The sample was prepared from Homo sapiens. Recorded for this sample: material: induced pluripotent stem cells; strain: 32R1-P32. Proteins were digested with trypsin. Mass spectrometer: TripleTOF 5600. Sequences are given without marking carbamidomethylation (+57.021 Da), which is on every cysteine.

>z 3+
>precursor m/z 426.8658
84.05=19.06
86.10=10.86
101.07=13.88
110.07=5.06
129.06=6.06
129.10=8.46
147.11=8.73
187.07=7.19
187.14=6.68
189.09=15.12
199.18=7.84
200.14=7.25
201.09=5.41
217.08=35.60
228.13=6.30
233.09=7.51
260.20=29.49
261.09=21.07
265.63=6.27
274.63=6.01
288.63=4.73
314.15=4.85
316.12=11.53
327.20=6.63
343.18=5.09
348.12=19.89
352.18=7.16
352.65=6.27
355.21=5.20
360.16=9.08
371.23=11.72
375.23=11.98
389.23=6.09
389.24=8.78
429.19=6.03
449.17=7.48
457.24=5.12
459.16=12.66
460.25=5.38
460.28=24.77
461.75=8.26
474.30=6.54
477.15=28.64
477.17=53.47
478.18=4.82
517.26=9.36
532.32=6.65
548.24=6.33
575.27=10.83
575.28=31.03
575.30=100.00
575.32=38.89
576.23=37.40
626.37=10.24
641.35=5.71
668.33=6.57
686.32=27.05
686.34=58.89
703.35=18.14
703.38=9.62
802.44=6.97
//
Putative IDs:
1. SEMEVQDAELK 99%
Calculated monoisotopic mass: 1277.5809 Da
Intensity explained: 64%
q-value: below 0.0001
Protein: Proliferation-associated protein 2G4 (PA2G4, Q9UQ80)
Protein's organism: Homo sapiens
Observed mass: 1277.576 Da
Order not shown by the fragments: S1-E2
Labelled peaks: y1 147.11, y2 260.20, y3 389.24, y4 460.28, y5 575.30, y6 703.35, y6^2 352.18, y7 802.44, b2 217.08, b3 348.12, b4 477.17, b5 576.23, y1-H2O 129.10, y3-H2O 371.23, y6-NH3 686.34, y6-H2O^2 343.18, y8-H2O^2 457.24, b4-H2O 459.16, a2 189.09, a4 449.17, a5 548.24, DA internal 187.07, AE internal 201.09, EM-CO internal 233.09, EM internal 261.09, DAE internal 316.12, immonium E-H2O 84.05, immonium L/I 86.10, immonium Q 101.07